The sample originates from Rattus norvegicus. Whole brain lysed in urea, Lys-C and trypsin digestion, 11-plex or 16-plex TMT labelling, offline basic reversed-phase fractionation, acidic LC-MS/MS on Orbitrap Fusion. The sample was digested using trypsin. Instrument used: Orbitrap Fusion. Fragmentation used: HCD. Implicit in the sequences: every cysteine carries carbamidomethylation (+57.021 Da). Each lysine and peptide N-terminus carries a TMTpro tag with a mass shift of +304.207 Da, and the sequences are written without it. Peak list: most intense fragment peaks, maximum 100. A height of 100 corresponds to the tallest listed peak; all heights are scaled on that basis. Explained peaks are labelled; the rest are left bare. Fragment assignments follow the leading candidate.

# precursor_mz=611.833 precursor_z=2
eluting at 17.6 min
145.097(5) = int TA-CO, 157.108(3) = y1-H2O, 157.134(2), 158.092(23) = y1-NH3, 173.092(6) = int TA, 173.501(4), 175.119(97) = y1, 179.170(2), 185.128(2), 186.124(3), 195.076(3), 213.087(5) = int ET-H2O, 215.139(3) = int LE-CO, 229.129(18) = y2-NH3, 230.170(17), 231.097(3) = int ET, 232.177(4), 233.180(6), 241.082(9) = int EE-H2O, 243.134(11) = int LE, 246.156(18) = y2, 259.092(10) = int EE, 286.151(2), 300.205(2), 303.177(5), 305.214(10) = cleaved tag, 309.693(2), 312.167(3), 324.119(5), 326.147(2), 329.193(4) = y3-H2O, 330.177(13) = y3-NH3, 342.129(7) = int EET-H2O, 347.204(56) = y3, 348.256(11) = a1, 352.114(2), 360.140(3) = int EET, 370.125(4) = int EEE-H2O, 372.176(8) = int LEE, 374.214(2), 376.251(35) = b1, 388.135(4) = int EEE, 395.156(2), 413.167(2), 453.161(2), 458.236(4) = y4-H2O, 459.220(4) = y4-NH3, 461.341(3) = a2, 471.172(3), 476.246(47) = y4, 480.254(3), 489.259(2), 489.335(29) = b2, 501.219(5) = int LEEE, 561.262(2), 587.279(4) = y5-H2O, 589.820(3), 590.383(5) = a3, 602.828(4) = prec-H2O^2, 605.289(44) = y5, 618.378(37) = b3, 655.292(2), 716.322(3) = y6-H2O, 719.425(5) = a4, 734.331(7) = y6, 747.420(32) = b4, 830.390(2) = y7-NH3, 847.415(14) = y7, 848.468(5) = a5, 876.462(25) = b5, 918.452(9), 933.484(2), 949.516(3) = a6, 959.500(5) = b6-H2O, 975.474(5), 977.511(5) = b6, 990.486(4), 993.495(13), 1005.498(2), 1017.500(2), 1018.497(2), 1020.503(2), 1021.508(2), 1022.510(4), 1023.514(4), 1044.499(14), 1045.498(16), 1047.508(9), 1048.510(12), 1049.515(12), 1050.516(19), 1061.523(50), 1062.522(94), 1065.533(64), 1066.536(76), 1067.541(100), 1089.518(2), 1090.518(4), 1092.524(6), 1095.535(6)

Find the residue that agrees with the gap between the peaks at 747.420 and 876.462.
Spacing 129.042 -> glutamate (E), residue mass 129.043.

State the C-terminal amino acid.
Arginine, written R.

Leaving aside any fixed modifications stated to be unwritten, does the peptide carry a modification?
Nope.

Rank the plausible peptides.
ALEEETAR
Chance of being right: 99%

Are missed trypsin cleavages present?
It has none.

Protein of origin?
Membrane-associated phosphatidylinositol transfer protein 1 (Pitpnm1, Q5U2N3), residues 243 to 250.

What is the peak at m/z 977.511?
You are looking at b6 at m/z 977.511, which corresponds to the first 6 residues (ALEEET), charge 1+.